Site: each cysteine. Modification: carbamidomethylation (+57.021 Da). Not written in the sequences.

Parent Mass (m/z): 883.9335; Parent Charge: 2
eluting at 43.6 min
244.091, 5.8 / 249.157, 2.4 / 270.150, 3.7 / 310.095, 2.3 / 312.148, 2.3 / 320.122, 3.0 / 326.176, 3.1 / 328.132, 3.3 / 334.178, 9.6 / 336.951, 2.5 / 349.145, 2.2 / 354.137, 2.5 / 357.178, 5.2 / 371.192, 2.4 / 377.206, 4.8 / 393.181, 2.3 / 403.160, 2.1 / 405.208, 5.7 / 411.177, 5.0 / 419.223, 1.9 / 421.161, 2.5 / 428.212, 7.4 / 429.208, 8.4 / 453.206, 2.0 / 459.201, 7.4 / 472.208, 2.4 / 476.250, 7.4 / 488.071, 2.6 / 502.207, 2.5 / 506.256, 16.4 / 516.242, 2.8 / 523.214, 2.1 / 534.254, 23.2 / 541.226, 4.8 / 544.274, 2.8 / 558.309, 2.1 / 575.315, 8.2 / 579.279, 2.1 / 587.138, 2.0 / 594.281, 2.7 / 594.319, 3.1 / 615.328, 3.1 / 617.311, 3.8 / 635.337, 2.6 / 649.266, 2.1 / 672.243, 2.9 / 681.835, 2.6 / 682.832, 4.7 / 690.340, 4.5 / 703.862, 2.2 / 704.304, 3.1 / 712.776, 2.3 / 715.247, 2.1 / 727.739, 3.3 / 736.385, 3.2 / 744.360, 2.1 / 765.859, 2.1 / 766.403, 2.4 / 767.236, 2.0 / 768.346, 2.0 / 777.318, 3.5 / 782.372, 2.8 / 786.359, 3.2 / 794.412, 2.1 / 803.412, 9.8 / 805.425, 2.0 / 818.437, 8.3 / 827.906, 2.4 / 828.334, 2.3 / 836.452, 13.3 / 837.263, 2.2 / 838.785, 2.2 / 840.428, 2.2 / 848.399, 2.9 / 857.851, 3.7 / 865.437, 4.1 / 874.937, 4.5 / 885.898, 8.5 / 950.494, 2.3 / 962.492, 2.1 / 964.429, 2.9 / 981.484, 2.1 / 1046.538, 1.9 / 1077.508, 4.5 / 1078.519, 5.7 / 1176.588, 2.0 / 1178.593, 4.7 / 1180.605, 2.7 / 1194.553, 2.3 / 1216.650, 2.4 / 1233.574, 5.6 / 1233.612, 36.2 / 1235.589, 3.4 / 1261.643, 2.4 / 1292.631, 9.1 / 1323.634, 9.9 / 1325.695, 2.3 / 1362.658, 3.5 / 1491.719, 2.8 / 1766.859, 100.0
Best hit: LYGAEPAN[Deamidated]FLDVGGGASK
Chance of being right: 0.90
Modified residues: deamidation on N8 | Chemical formula: C79H119N19O27 | Calculated mass: 1765.8523 Da | Share of listed intensity explained: 46% | Bonds covered: 9 of 17 | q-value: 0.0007 | Source protein: Succinate--CoA ligase [ADP-forming] subunit beta (sucC, B8GYZ1) | Location: 288-305
Fragment annotation: y5 = 419.22, y6 = 476.25, y7 = 575.32, y8 = 690.34, y9 = 803.41, y10 = 950.49, y13 = 1233.61, y13^2+ = 617.31, y14 = 1362.66, y14^2+ = 681.84, b3 = 334.18, b4 = 405.21, b5 = 534.25, b9 = 964.43, b10 = 1077.51, b5-H2O = 516.24, a2 = 249.16, precursor-H2O^2+ = 874.94, precursor = 1766.86, int. PAN[Deamidated]FL = 544.27, b10 13C = 1078.52

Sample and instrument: Derived from Caulobacter vibrioides NA1000. The sample: strain: NA1000; medium: PYE. Protease: trypsin. MS/MS acquired on timsTOF Pro.